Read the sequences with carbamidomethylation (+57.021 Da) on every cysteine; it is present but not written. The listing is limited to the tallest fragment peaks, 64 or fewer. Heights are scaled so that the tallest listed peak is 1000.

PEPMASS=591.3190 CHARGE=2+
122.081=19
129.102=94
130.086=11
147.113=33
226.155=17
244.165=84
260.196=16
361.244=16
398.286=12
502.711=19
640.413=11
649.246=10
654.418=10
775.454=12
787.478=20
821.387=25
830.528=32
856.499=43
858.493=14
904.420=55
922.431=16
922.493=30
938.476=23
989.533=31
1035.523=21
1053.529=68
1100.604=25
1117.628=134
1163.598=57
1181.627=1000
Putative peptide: KMM[+15.9949]DVTVTIK
Reliability: probable
Elemental formula: C50H92N12O16S2
Theoretical neutral mass: 1180.6196 Da
Intensity explained: 74%
Bond coverage: 6 of 9
Observed mass: 1180.623 Da
Annotation:
122.081=19 ?
129.102=94 y1-H2O
130.086=11 y1-NH3
147.113=33 y1
226.155=17 ?
244.165=84 ?
260.196=16 y2
361.244=16 y3
398.286=12 ?
502.711=19 ?
640.413=11 ?
649.246=10 ?
654.418=10 ?
775.454=12 y7
787.478=20 ?
821.387=25 b7
830.528=32 ?
856.499=43 ?
858.493=14 y8-CH4SO
904.420=55 b8-H2O
922.431=16 b8
922.493=30 y8
938.476=23 ?
989.533=31 y9-CH4SO
1035.523=21 b9
1053.529=68 y9
1100.604=25 ?
1117.628=134 ?
1163.598=57 ?
1181.627=1000 p

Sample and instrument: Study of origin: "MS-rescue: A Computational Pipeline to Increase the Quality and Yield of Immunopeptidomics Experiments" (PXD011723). The analysed material came from Homo sapiens. No protease digestion was performed before the peptides were measured. Analysis was carried out on Orbitrap Fusion Lumos.